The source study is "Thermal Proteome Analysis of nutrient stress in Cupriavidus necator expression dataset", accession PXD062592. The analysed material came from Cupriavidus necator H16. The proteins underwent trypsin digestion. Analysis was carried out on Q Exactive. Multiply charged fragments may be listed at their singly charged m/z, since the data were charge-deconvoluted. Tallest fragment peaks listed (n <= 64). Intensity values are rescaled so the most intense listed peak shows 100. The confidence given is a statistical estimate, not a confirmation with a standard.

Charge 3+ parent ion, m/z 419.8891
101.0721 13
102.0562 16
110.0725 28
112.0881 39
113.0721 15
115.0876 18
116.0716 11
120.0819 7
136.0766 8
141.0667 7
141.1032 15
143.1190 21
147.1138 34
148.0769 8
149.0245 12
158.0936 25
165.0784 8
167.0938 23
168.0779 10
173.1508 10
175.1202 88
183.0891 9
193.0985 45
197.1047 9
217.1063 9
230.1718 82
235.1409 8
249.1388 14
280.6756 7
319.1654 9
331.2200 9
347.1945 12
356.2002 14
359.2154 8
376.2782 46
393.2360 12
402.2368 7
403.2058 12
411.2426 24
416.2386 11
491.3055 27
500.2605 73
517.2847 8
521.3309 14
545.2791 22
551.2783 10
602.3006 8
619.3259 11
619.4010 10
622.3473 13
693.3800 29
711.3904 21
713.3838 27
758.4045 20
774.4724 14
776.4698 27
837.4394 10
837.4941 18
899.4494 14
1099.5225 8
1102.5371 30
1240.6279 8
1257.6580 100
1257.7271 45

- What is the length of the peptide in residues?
  It has 10 residues.

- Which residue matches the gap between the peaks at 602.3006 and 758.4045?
  The residue matching the gap of 156.1039 is arginine (R), residue mass 156.1011.

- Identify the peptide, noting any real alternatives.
  [TMT6plex]-EGEGRPGGNR 99%

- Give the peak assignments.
  p (1257.6580), y1 (175.1202), cleaved tag (230.1718), y5 (500.2605), R-NH3 immonium (112.0881), y7 (713.3838), y1-NH3 (158.0936), b3 (545.2791), b5 (758.4045), E immonium (102.0562), y9 (899.4494), y4 (403.2058), b2 (416.2386), b6-H2O (837.4394), a1 (331.2200), a3 (517.2847), b1 (359.2154), b4 (602.3006)